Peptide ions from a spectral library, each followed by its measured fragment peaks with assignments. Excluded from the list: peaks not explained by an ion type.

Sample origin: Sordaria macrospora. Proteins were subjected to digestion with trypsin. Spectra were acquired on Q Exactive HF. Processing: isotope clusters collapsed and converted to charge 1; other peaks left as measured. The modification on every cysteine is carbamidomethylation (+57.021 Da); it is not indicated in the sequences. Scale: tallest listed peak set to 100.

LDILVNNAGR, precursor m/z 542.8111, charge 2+
86.097 100 imm(L/I)
175.120 23 y1
201.124 13 a2
229.118 16 b2
342.202 21 b3
531.268 25 y5
630.332 49 y6
743.418 41 y7
856.489 9 y8
Reliability: 0.99

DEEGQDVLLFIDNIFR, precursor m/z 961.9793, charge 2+
175.119 8 y1
186.087 5 int GQ
217.082 13 a2
245.077 24 b2
297.120 9 int EGQ-18
301.114 7 int GQD
315.130 6 int EGQ
322.187 9 y2
328.187 3 int DVL
343.161 4 int QDV
356.108 4 b3-18
374.119 15 b3
413.130 4 b4-18
430.156 8 int EGQD
431.140 5 b4
435.269 3 y3
541.185 8 b5-18
549.315 31 y4
559.199 6 b5
656.217 6 b6-18
664.341 32 y5
674.226 13 b6
773.289 8 b7
777.426 39 y6
868.364 3 b8-18
886.370 5 b8
924.494 100 y7
999.459 3 b9
1037.578 86 y8
1150.661 98 y9
1249.730 30 y10
1364.757 45 y11
1492.814 6 y12
1549.841 15 y13
Reliability: 0.99